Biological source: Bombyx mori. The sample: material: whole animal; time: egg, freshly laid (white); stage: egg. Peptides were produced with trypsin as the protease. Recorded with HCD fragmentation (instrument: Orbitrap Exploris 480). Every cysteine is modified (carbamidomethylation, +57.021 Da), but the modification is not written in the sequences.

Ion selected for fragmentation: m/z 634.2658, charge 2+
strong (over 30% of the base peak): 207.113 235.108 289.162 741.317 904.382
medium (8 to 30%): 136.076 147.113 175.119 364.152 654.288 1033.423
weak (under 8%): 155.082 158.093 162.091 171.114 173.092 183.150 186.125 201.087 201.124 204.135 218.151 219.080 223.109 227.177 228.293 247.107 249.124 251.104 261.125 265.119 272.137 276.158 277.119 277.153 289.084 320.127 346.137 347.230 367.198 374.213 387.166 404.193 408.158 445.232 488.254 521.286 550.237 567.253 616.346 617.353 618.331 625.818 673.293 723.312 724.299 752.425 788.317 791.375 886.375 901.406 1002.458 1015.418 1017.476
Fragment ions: 175.119 is y1 +R; 289.162 is y2 +N; 404.193 is y3 +D; 567.253 is y4 +Y; 654.288 is y5 +S; 741.317 is y6 +S; 904.382 is y7 +Y; 1033.423 is y8 +E; 235.108 is b2 +SF; 364.152 is b3 +E; 158.093 is y1-NH3; 272.137 is y2-NH3; 387.166 is y3-NH3; 723.312 is y6-H2O; 886.375 is y7-H2O; 1015.418 is y8-H2O; 346.137 is b3-H2O; 207.113 is a2; 223.109 is internal-YS-CO; 249.124 is internal-FE-CO; 251.104 is internal-YS; 277.119 is internal-FE; 136.076 is Imm-Y
Best hit: SFEYSSYDNR [99%]
PTMs: none
Molecular formula: C55H74N14O21
Mass error: +1.4 ppm
Bonds covered: 8 of 9
Observed mass: 1266.517 Da
Stretches of unproven order: S1-F2